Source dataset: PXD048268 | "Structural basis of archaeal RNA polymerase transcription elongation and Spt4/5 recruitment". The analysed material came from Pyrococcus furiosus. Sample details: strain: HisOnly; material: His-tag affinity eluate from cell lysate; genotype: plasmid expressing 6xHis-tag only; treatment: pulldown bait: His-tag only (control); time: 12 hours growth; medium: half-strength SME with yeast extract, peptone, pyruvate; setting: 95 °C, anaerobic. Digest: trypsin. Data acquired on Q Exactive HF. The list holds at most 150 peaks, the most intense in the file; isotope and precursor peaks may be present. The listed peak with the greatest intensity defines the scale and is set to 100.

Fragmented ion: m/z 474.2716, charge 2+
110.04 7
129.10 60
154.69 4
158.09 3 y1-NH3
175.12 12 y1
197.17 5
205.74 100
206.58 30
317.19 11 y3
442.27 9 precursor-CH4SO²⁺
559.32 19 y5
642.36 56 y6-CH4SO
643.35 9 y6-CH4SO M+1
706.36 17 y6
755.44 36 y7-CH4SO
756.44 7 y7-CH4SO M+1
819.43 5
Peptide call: KLM(ox)LEAAR
How sure: near certain, 99%
Monoisotopic mass: 946.5270 Da; Intensity explained: 46%; Cleavages seen: 4 of 7; Taxon: Pyrococcus furiosus; Precursor neutral mass: 946.529 Da; Order not shown by the fragments: K1-L2, L4-E5